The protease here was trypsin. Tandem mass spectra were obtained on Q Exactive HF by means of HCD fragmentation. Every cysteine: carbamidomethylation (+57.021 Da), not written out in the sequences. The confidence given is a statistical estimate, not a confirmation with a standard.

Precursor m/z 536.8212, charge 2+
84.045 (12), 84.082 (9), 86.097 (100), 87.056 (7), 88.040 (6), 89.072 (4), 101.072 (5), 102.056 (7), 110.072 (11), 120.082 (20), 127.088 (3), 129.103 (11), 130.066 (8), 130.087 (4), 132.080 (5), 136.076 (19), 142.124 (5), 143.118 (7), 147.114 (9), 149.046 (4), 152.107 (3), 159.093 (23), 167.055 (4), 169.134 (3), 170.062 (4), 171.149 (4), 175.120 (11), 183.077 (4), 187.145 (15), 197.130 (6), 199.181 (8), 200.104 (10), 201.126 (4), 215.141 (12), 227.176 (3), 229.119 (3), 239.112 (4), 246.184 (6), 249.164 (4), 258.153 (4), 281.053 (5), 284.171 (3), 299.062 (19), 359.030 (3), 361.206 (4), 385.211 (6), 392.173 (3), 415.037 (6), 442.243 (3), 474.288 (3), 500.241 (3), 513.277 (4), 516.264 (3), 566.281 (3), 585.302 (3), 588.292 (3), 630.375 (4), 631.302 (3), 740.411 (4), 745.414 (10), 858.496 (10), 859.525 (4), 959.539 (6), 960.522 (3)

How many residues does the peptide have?
It has 9 residues.

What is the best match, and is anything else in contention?
LTLDK[+27.9949]LDVK, strong

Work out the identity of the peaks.
m/z 84.082: imm(K-17)
m/z 86.097: imm(L/I)
m/z 88.040: imm(D)
m/z 129.103: y1-18
m/z 130.087: y1-17
m/z 147.114: y1
m/z 187.145: a2
m/z 197.130: b2-18
m/z 215.141: b2
m/z 246.184: y2
m/z 361.206: y3
m/z 385.211: int(LDK[+27.9949])
m/z 474.288: y4
m/z 630.375: y5
m/z 745.414: y6
m/z 858.496: y7
m/z 959.539: y8

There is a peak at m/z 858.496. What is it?
Ion y7 is the peak at m/z 858.496: the last 7 residues (LDKLDVK), charge 1+.

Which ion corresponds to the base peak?
The annotation at m/z 86.097 is imm(L/I), which stands for the immonium ion of leucine or isoleucine.

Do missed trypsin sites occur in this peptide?
There are none.

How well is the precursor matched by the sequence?
The calculated m/z comes out at 536.8161, for an error of +9.6 ppm.